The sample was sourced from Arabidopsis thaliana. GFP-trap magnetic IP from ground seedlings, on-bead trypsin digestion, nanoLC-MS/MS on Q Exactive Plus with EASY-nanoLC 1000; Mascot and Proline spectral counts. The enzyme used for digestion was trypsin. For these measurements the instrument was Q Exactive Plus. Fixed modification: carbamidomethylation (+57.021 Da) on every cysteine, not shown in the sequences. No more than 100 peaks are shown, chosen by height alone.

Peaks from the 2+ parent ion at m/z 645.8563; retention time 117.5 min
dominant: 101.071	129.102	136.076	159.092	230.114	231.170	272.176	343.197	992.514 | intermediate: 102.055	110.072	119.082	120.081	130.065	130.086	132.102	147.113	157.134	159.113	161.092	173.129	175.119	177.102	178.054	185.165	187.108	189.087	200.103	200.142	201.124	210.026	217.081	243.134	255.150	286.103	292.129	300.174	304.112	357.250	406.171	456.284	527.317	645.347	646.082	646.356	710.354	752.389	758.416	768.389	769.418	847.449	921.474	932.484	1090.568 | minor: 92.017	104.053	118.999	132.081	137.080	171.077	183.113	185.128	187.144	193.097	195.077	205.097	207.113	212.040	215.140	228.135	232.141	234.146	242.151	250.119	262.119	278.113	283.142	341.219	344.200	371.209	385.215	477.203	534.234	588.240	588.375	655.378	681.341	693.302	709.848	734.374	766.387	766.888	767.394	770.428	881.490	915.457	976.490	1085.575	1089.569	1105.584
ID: TQLIAQNYQVI
Est. probability: 0.99
Not ruled out: n/a
Precursor mass error: +0.1 ppm | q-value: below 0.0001
Fragment assignments: immonium Q at 101.071, y1 at 132.102, immonium Y at 136.076, immonium Y isotope at 137.080, b2 at 230.114, y2 at 231.170, y3-H2O at 341.219, b3 at 343.197, b3 isotope at 344.200, internal QNY at 406.171, b4 at 456.284, b5 at 527.317, internal QNYQ at 534.234, b6 at 655.378, b7-NH3 at 752.389, b7 at 769.418, b7 isotope at 770.428, b8-NH3 at 915.457, b8 at 932.484